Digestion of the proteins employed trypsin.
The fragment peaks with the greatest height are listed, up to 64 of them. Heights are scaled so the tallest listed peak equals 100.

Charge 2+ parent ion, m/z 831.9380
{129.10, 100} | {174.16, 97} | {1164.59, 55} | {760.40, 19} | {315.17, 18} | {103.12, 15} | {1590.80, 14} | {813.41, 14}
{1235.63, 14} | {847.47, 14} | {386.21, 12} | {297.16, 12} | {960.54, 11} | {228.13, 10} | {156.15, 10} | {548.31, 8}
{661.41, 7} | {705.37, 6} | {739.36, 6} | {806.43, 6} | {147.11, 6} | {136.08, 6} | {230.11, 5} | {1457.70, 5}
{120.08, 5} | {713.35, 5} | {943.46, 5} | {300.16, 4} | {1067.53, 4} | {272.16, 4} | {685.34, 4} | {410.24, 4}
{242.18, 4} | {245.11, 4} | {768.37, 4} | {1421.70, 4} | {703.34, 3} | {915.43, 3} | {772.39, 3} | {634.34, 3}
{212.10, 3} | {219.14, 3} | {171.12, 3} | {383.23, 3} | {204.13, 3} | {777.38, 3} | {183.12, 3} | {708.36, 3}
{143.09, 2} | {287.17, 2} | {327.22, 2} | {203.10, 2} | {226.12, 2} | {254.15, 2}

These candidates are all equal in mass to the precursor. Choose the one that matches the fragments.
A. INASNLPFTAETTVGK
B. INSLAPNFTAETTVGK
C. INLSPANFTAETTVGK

INSLAPNFTAETTVGK, labeled B. Ion matches (b and y): 7 for A, 10 for B and 8 for C.

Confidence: 99%
Fragment annotation: 120.08 immonium F | 129.10 y1-H2O | 147.11 y1 | 204.13 y2 | 228.13 b2 | 287.17 a3 | 297.16 b3-H2O | 315.17 b3 | 410.24 b4-H2O | 634.34 y6 | 705.37 y7 | 806.43 y8 | 1067.53 y10 | 1164.59 y11 | 1235.63 y12